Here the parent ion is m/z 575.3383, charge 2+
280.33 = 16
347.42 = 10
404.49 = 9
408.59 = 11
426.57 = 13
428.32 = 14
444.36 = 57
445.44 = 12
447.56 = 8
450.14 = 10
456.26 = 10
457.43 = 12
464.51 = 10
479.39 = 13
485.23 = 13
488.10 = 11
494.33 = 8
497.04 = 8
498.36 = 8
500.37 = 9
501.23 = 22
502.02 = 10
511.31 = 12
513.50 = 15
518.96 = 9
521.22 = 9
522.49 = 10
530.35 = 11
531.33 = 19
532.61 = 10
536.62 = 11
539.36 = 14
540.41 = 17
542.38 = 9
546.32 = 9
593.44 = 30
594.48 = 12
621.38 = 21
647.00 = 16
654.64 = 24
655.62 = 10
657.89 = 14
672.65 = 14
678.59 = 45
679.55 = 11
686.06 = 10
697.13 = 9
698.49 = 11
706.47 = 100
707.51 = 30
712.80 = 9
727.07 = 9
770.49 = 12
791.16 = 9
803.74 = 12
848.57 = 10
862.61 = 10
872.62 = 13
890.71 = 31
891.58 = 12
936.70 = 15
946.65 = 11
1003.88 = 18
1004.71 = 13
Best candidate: (cam)-RPPANLPSLK
Estimated probability: 65%
Peak labels:
347.42: y3
444.36: y4
936.70: y9
479.39: b4
593.44: b5
706.47: b6
890.71: b8
540.41: y5-NH3
872.62: b8-H2O
445.44: y4 M+1
594.48: b5 M+1
707.51: b6 M+1
891.58: b8 M+1

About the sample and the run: The sample was prepared from Drosophila melanogaster. Experimental condition: strain: S2; material: cells, immunoprecipitated gel band. Digestion of the proteins employed trypsin. Data were collected with CID fragmentation on LTQ Orbitrap Elite. Fragments were measured at unit resolution, so match them within 0.5 m/z.